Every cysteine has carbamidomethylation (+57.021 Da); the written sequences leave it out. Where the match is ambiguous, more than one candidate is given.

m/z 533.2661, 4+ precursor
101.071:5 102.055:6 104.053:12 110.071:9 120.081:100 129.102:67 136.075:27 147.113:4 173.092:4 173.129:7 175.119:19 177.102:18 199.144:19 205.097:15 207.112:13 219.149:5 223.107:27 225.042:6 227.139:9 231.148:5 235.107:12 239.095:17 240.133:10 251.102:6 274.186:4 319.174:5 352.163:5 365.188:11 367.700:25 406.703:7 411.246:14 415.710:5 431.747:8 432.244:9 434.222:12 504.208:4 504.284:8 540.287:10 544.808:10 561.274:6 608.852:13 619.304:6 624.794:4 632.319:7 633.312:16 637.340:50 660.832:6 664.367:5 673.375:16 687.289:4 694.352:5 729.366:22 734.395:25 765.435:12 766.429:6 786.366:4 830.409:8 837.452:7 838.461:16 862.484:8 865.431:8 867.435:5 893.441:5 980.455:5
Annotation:
y1 +R 175.119
y2 +V 274.186
y3 +H 411.246
y4 +E 540.287
y5 +P 637.340
y5++ 319.174
y6 +P 734.395
y6++ 367.700
y7 +M 865.431
y8 +D 980.455
y10++ +KE 619.304
b6 694.352
b8 +AQ 893.441
b11++ +KED 633.312
b11-NH3++ 624.794
int FGF 352.163
int KEDM 504.208
Imm-Q 101.071
Imm-E 102.055
Imm-M 104.053
Imm-H 110.071
Imm-F 120.081
Rank 1: KFGFVDAQKEDMPPEHVR
Estimated probability: 99%
Alternatives: n/a
PTMs: none
Theoretical neutral mass: 2129.0364 Da
Precursor error: -0.5 ppm
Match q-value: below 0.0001

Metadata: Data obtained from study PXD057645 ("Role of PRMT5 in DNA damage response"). Species: Homo sapiens. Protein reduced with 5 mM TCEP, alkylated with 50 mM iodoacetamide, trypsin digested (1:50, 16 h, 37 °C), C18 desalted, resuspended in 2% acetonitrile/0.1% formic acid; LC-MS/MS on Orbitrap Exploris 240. Digestion: trypsin. Fragmentation was carried out by HCD, with Orbitrap Exploris 240 as the instrument.